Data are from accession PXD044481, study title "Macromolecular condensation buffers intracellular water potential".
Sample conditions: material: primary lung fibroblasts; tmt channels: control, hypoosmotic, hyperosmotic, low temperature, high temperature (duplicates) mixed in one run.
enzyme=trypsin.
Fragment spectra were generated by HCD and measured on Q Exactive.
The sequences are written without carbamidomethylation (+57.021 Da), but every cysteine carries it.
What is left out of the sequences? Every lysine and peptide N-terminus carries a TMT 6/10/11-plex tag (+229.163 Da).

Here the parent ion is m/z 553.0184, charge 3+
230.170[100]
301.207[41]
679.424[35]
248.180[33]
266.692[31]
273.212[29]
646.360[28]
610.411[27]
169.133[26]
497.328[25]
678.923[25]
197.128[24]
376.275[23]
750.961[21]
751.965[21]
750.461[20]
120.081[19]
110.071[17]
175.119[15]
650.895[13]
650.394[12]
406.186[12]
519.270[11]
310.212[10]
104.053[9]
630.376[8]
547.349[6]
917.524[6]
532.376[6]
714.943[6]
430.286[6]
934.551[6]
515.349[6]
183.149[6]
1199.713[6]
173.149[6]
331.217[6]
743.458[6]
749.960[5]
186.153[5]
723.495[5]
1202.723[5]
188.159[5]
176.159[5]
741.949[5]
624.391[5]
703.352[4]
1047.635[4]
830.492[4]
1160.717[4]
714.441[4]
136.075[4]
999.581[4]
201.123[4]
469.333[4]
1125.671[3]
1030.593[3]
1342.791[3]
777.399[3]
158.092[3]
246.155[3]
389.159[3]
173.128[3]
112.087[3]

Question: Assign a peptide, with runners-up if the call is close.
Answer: APVLLSSLDRK [99%]

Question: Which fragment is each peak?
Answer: 112.087 R-NH3 immonium; 230.170 intact tag; 266.692 y2++; 273.212 a1+; 301.207 b1+; 310.212 int PVL; 376.275 y1+; 469.333 a3+; 497.328 b3+; 515.349 y2-NH3+; 532.376 y2+; 610.411 b4+; 630.376 y3-NH3+; 678.923 y10++; 679.424 y10++ isotope; 723.495 b5+; 743.458 y4-NH3+; 830.492 y5-NH3+; 917.524 y6-NH3+; 934.551 y6+; 1047.635 y7+; 1125.671 b9+; 1160.717 y8+

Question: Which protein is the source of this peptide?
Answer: Prostaglandin F2 receptor negative regulator (Ptgfrn, Q9WV91), residues 742 to 752.